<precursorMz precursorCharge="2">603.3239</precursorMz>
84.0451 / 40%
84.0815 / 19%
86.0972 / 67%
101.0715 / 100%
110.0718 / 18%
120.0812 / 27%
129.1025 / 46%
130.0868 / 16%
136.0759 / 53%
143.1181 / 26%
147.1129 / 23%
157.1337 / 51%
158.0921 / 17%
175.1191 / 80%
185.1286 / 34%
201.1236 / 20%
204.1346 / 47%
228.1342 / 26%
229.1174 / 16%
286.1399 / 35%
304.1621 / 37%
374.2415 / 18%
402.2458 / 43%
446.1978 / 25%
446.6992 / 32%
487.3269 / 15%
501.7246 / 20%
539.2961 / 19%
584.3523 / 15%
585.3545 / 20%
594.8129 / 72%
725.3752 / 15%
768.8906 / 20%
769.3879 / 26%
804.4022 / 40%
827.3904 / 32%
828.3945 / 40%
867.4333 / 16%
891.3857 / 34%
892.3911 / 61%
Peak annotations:
175.1191: y_1 +R
402.2458: y_3 +QV
804.4022: b_7
158.0921: y_1-NH3
594.8129: p-NH3++
286.1399: LGD internal
84.0451: Q-NH3 immonium
86.0972: L/I immonium
101.0715: Q immonium
136.0759: Y immonium
Peptide candidates:
1. RAYQLGDQVR 60%
2. anything else 40%
Measured neutral mass: 1204.633 Da

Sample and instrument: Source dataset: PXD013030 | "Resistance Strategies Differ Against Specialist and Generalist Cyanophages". Conditions of this sample: organism: Synechococcus; treatment: cyanophage infection. The protein sample was treated with trypsin for digestion. MS2 spectra: HCD, acquired on Q Exactive.